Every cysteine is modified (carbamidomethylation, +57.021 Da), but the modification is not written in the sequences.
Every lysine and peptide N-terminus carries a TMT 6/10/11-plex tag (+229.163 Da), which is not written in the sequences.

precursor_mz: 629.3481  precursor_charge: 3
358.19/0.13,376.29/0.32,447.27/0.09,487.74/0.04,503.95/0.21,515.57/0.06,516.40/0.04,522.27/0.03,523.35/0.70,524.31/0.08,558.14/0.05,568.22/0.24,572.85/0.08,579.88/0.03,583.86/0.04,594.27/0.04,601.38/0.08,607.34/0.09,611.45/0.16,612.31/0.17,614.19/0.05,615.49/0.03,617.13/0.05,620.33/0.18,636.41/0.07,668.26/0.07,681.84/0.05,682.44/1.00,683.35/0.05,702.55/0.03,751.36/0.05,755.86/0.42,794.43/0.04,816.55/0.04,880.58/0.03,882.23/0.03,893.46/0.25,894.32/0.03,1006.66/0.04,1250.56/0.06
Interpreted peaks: 376.29: y1 | 523.35: y2 | 636.41: y3 | 751.36: y4 | 880.58: y5 | 794.43: b5 | 893.46: b6 | 447.27: b6^2+ | 1006.66: b7 | 503.95: b7^2+ | 568.22: b8^2+ | 1250.56: b9 | 682.44: b10^2+ | 755.86: b11^2+ | 358.19: y1-18 | 524.31: y2 13C | 894.32: b6 13C
Leading candidate: SYQDAVLEDIFK
Estimated confidence: confident, 99%
Other candidates: none
PTMs: only the fixed ones
Molecular formula: C81[13C]8H138N16[15N]2O26
Intensity explained: 71%
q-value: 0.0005
Protein match: Peptidyl-prolyl cis-trans isomerase FKBP7 (FKBP7, Q9Y680)
Residues: 188-199
Observed mass: 1885.022 Da
Residues the ladder does not order: S1-A5

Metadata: The sample was obtained from Homo sapiens. Experimental condition: fraction: 2. Proteolysis: trypsin. Measured on Orbitrap Fusion Lumos (CID). Fragments were measured at unit resolution, so match them within 0.5 m/z.